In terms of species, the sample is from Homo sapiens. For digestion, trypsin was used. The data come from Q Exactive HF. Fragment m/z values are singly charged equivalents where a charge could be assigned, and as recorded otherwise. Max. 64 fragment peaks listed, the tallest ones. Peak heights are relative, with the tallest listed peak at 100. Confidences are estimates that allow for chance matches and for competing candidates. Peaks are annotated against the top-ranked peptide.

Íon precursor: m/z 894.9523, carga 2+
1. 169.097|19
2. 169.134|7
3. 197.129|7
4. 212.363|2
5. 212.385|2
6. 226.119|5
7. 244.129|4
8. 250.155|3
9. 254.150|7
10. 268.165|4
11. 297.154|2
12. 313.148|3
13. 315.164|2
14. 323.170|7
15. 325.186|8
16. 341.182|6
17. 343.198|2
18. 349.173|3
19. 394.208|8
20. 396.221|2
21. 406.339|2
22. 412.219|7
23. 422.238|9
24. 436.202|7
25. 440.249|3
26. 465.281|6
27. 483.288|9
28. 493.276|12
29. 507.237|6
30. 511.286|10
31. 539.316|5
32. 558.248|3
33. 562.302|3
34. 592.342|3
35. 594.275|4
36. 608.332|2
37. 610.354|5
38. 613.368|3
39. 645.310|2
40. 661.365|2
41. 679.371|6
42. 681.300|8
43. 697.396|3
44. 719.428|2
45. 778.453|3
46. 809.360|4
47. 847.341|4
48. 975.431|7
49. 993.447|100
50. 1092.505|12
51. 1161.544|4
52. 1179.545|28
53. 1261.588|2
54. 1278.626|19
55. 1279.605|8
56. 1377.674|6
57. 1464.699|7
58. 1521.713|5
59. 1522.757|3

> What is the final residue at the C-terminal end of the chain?
Residue: lysine (K).

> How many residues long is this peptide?
Number of residues: 19.

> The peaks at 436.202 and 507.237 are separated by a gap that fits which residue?
Gap of 71.035 observed, consistent with residue mass 71.037 for alanine (A).

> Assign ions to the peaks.
169.097 -> b2 | 169.134 -> int(PV-28) | 197.129 -> int(PV) | 244.129 -> y2-18 | 250.155 -> b3-18 | 254.150 -> int(PVG) | 268.165 -> b3 | 313.148 -> int(PSQ) | 325.186 -> b4 | 341.182 -> int(PVGS) | 343.198 -> int(VGSV) | 349.173 -> y3 | 394.208 -> b5-18 | 412.219 -> b5 | 436.202 -> y4 | 440.249 -> int(PVGSV) | 483.288 -> a6 | 493.276 -> b6-18 | 507.237 -> y5 | 511.286 -> b6 | 539.316 -> int(PVGSVV) | 558.248 -> int(PSQSSA) | 592.342 -> b7-18 | 594.275 -> y6 | 610.354 -> b7 | 679.371 -> b8-18 | 681.300 -> y7 | 697.396 -> b8 | 778.453 -> b9-18 | 809.360 -> y8 | 975.431 -> y10-18 | 993.447 -> y10 | 1092.505 -> y11 | 1161.544 -> y12-18 | 1179.545 -> y12 | 1261.588 -> y13-17 | 1278.626 -> y13 | 1377.674 -> y14 | 1464.699 -> y15 | 1521.713 -> y16

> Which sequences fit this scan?
APVGSVVSVPSQSSASSDK (99%)

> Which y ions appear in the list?
y3, y4, y5, y6, y7, y8, y10, y11, y12, y13, y14, y15 and y16.

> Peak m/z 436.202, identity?
m/z 436.202 is assigned as y4, that is, the last 4 residues (SSDK), charge 1+.

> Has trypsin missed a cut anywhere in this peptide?
No.

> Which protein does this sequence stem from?
Arf-GAP domain and FG repeat-containing protein 1 (AGFG1, P52594), residues 355 to 373.